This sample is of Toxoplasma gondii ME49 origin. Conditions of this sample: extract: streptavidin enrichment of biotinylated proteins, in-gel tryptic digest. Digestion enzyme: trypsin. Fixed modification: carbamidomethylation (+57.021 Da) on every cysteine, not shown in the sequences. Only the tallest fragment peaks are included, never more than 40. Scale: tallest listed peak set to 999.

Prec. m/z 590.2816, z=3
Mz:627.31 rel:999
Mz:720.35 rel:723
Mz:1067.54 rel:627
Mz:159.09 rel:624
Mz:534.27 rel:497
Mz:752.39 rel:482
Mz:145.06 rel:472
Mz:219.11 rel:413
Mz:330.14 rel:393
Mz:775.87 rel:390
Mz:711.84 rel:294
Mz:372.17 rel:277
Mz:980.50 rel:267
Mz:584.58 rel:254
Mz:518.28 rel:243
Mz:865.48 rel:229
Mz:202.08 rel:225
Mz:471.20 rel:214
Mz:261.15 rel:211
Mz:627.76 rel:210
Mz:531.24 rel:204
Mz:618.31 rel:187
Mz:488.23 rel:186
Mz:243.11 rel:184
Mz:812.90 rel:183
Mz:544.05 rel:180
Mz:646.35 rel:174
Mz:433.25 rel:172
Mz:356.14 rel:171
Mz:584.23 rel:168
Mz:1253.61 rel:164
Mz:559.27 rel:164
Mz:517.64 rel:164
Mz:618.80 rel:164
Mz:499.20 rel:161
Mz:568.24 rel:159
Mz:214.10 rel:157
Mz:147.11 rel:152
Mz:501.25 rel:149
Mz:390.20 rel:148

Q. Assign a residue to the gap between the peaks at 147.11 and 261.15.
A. With a residue mass of 114.04, asparagine (N) matches the gap of 114.04.

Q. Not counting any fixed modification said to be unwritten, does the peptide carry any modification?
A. The answer is no.

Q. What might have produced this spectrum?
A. SGGQWWSDISFKENK
Probability correct: 99%

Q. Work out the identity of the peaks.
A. b2 = 145.06, y1 = 147.11, imm. W = 159.09, b3 = 202.08, y2 = 261.15, b4 = 330.14, int GQW = 372.17, y3 = 390.20, y7++ = 433.25, b5-NH3 = 499.20, y9++ = 534.27, y10-H2O++ = 618.31, y10-NH3++ = 618.80, y10++ = 627.31, y11-NH3++ = 711.84, y11++ = 720.35, y6 = 752.39, y12-NH3++ = 775.87, y13++ = 812.90, y7 = 865.48, y8 = 980.50, y9 = 1067.54, y10 = 1253.61

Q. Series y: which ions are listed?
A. y1, y2, y3, y6, y7, y8, y9, y10, y11 and y13.